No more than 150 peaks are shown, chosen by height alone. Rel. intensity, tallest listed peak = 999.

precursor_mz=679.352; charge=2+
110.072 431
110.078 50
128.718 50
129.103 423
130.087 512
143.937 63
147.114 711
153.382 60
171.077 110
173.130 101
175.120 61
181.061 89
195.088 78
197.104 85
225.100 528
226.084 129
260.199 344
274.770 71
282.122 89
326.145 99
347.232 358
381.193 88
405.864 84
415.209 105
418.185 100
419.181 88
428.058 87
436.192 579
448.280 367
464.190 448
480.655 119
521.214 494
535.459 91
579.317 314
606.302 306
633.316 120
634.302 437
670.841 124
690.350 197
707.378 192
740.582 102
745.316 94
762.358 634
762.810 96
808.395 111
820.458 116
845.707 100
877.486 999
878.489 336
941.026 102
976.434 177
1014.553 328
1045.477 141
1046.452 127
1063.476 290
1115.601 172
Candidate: QNTHGIQMTSIK, probability 99%
Modifications: none
Elemental formula: C56H96N18O19S
Calculated monoisotopic mass: 1356.6820 Da
Intensity explained: 73%
Source protein: Tumor protein 63 (TP63, Q9H3D4)
Organism: Homo sapiens
Observed mass: 1356.689 Da
Peak identities: y8 877.49, y1 147.11, b7-NH3 762.36, b2-H2O 225.10, y1-NH3 130.09, b5-NH3 521.21, b4-NH3 464.19, b6-NH3 634.30, imm(H) 110.07, y1-H2O 129.10, y4 448.28, y3 347.23, y2 260.20, y8 iso1 878.49, y9 1014.55, y5 579.32, b11^2 606.30, y6-NH3 690.35, y6 707.38, y10 1115.60, b2-NH3 226.08, precursor-NH3^2 670.84, b6-H2O 633.32, y7 820.46, b3-H2O 326.15, b7-H2O^2 381.19, int(HG) 195.09

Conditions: Origin (species): Homo sapiens. Cleavage enzyme: trypsin. Precursor fragmentation: HCD.